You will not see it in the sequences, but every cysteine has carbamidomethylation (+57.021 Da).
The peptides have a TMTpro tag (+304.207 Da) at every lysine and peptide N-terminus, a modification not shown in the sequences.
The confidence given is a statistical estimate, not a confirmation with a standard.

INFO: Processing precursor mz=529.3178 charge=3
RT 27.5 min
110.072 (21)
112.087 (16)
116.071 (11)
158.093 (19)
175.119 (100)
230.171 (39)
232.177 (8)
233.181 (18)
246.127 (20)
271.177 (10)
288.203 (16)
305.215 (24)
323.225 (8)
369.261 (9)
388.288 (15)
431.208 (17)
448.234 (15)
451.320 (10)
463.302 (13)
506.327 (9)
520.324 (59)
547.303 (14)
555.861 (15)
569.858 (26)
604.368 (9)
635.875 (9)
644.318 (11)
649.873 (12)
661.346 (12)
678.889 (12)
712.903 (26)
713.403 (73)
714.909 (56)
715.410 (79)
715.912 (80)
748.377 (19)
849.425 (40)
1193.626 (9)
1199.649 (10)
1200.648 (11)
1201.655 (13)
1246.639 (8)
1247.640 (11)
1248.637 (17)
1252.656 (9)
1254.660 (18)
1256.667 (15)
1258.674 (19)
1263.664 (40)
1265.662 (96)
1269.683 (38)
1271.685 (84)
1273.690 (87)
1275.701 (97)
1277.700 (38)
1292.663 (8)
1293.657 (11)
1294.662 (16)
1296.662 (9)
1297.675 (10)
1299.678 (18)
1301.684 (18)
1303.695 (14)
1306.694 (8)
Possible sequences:
- KTSNVCIR (99%)
PTMs: only the fixed ones
Precursor error: +3.1 ppm
Share of listed intensity explained: 26%
Cleavages seen: 7 of 7
Protein: SWI/SNF-related matrix-associated actin-dependent regulator of chromatin subfamily A member 1 (SMARCA1, P28370)
Residues: 163-170
Taxon: Homo sapiens
Observed mass: 1584.932 Da
What each peak is: y(1) = 175.119, y(2) = 288.203, y(3) = 448.234, y(4) = 547.303, y(5) = 661.346, y(6) = 748.377, y(7) = 849.425, b(1)^2 = 369.261, b(3)^2 = 463.302, b(4)^2 = 520.324, b(5)^2 = 569.858, b(6)^2 = 649.873, y(1)-NH3 = 158.093, y(2)-NH3 = 271.177, y(3)-NH3 = 431.208, y(5)-NH3 = 644.318, immonium R-NH3 = 112.087, cleaved tag = 305.215

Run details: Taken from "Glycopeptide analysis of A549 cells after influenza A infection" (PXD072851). The proteins underwent trypsin digestion. Peptides were fragmented with HCD.